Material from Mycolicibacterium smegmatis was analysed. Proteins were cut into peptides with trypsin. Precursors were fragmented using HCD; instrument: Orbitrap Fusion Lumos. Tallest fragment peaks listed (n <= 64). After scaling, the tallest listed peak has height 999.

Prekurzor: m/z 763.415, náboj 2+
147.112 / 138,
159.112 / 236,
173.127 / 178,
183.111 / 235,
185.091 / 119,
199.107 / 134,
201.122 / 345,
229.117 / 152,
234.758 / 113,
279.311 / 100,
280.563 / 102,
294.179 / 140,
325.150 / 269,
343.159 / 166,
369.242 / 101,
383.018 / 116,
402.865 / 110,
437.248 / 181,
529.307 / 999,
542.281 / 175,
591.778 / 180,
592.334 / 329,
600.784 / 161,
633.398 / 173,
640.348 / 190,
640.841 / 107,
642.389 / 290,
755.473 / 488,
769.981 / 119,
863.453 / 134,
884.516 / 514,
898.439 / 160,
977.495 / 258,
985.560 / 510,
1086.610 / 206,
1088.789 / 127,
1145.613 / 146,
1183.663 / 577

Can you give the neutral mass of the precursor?
1524.815 Da, from (m/z − 1.00728) × 2.

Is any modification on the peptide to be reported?
No modification to report.

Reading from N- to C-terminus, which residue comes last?
Arginine, written R.

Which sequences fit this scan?
EVNPTTEILPVSAR
Estimated probability: 99%

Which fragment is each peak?
* 529.31 = y5
* 642.39 = y6
* 755.47 = y7
* 884.52 = y8
* 985.56 = y9
* 1086.61 = y10
* 1183.66 = y11
* 592.33 = y11^2+
* 229.12 = b2
* 343.16 = b3
* 640.35 = y12-H2O^2+
* 640.84 = y12-NH3^2+
* 325.15 = b3-H2O
* 201.12 = a2
* 199.11 = int(PT)
* 542.28 = int(PTTEI)

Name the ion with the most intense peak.
What appears at m/z 529.307 is y5, namely the last 5 residues (PVSAR), charge 1+.